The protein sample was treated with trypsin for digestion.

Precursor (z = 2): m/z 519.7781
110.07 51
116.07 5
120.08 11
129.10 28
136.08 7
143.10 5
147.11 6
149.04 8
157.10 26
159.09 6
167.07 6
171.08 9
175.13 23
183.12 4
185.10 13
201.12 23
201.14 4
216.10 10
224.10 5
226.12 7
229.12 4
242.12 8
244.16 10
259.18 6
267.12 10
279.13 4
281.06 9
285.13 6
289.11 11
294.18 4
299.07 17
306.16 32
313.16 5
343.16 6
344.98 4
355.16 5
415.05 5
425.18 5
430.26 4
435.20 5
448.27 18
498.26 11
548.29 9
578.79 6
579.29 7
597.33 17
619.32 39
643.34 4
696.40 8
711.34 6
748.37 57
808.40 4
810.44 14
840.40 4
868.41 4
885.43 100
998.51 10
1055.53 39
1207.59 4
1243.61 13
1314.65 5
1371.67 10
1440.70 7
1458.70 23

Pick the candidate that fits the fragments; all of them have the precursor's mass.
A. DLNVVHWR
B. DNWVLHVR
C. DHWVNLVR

Option A, DLNVVHWR.

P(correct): 0.95
Marked peaks: 110.07 imm H; 201.12 a2; 597.33 y4; 810.44 y6; 498.26 y3; 696.40 y5; 343.16 b3; 229.12 b2